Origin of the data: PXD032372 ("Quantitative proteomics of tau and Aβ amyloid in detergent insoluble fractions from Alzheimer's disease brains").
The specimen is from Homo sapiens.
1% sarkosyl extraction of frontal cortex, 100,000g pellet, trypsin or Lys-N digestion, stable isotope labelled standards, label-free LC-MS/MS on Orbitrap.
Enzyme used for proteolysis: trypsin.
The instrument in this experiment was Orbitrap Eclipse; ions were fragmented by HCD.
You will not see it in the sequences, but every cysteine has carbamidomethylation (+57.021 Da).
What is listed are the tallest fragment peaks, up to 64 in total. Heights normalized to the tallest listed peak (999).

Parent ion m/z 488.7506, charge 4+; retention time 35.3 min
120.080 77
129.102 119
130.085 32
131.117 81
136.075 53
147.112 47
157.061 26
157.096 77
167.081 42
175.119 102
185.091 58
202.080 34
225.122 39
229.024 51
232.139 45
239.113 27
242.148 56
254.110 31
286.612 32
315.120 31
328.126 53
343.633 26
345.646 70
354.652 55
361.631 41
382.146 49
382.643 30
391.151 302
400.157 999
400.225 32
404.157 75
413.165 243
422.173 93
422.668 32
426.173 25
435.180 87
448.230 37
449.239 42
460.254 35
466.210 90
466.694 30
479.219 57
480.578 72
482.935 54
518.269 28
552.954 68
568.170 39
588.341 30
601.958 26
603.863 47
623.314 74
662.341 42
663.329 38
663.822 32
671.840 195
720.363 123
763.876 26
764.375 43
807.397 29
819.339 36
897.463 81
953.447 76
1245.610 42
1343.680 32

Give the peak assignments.
m/z 671.840: y11^2
m/z 720.363: y12^2
m/z 175.119: y1
m/z 897.463: y7
m/z 120.080: F immonium
m/z 623.314: y10^2
m/z 480.578: y12^3
m/z 242.148: b2
m/z 764.375: y13^2 iso1
m/z 1245.610: y10
m/z 449.239: y7^2
m/z 225.122: b2-NH3
m/z 663.329: y11-NH3^2
m/z 448.230: y11^3
m/z 807.397: y14^2
m/z 763.876: y13^2

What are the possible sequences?
* IQPSSPPPNHPNNHLFR - 0.99